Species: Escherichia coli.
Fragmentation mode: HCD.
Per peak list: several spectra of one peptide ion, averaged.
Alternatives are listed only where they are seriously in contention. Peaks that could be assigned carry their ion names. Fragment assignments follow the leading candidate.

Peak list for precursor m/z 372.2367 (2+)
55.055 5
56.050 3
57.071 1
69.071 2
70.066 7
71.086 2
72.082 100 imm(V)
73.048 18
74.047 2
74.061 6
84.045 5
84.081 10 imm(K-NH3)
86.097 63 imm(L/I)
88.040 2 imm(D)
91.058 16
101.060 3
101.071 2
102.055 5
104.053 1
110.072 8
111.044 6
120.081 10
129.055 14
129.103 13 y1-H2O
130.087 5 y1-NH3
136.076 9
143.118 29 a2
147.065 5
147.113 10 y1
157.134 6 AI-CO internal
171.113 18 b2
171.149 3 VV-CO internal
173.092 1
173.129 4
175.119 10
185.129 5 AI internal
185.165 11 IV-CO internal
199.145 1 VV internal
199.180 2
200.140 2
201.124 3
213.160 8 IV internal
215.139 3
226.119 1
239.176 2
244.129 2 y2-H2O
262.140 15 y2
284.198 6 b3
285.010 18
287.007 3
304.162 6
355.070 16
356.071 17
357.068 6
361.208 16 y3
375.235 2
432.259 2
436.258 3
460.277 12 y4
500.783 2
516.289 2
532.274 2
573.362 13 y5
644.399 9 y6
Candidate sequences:
1. VAIVVDK, 0.99
Modifications: none | Monoisotopic mass: 742.4589 Da | Share of listed intensity explained: 60% | From protein: Uncharacterized protein YddH (yddH, P76121) | Protein's organism: Escherichia coli | Stretches of unproven order: none